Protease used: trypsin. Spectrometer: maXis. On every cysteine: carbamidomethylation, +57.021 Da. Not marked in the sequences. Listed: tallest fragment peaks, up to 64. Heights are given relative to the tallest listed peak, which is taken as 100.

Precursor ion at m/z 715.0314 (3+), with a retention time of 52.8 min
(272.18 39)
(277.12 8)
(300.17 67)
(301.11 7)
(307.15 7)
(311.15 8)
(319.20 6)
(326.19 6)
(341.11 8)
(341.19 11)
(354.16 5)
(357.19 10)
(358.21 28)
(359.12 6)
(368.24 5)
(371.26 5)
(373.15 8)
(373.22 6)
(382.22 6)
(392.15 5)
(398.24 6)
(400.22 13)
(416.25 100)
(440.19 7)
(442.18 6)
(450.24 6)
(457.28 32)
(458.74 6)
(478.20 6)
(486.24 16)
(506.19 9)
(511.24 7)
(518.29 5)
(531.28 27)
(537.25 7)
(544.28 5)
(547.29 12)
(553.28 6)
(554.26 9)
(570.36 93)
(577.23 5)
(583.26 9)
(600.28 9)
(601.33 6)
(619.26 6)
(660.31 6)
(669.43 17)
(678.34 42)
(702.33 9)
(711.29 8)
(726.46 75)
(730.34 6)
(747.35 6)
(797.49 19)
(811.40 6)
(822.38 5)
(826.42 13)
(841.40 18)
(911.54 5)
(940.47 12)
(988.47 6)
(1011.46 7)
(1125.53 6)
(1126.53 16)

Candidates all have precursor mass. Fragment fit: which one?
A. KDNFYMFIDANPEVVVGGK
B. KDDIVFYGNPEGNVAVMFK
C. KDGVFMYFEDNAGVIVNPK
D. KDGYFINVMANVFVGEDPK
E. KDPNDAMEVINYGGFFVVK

KDGVFMYFEDNAGVIVNPK, option C. Matched b and y fragment ions: 0 for A, 0 for B, 12 for C, 0 for D and 1 for E.

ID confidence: almost certain, 99%
Fragment ions: int. EDN-H2O (341.11); y3-NH3 (341.19); y3 (358.21); int. EDN (359.12); b4-H2O (382.22); b4 (400.22); int. YFE (440.19); int. FMY (442.18); y4 (457.28); int. FEDN (506.19); b5 (547.29); y5 (570.36); y6 (669.43); b6 (678.34); y7 (726.46); y8 (797.49); b7 (841.40); y9 (911.54); b8 (988.47)